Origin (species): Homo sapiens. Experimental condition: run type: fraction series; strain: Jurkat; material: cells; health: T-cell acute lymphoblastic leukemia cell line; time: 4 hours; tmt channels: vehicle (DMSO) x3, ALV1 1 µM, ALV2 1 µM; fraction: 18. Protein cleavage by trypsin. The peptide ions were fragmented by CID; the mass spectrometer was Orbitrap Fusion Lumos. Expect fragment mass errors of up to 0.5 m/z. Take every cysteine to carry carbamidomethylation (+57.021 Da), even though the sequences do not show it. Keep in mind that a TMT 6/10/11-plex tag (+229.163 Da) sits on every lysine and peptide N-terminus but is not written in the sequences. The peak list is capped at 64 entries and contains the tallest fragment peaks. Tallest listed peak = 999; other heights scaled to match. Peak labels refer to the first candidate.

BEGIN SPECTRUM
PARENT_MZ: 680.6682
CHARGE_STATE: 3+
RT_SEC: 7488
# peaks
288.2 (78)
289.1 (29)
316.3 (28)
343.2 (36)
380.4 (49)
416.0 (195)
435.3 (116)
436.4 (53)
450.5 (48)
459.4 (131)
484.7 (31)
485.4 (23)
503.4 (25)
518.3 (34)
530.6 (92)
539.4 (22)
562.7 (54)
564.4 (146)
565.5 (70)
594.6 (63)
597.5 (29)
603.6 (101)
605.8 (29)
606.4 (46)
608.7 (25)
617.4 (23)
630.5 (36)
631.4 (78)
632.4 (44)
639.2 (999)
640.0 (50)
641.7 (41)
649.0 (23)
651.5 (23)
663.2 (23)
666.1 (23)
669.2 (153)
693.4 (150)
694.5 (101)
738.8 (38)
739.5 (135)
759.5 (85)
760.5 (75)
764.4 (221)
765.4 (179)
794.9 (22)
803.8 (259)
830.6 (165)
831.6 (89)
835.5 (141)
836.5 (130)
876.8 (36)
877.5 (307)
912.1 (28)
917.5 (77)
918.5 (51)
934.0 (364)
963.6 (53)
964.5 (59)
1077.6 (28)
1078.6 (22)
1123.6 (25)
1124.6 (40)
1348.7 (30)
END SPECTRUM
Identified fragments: 639.2 -> b10^2; 803.8 -> b13^2; 764.4 -> y6; 416.0 -> b6^2; 830.6 -> b6; 693.4 -> y5; 564.4 -> y4; 835.5 -> y7; 459.4 -> b7^2; 435.3 -> y3; 603.6 -> b9^2; 530.6 -> b8-18^2; 831.6 -> b6+i; 759.5 -> b5; 631.4 -> b4; 288.2 -> y2; 917.5 -> b7; 565.5 -> y4+i; 963.6 -> y8; 918.5 -> b7+i; 343.2 -> b1; 605.8 -> y10^2; 1077.6 -> b8; 503.4 -> b2; 1123.6 -> y9; 485.4 -> b2-18; 1078.6 -> b8+i; 539.4 -> b8^2
Putative IDs:
1. LCGAQASCQAAEEFLR, probability 0.99
Calculated monoisotopic mass: 2038.9767 Da; Precursor mass error: +3.0 ppm; Matched intensity: 59%; Source protein: Protein mono-ADP-ribosyltransferase PARP10 (PARP10, Q53GL7); Protein's organism: Homo sapiens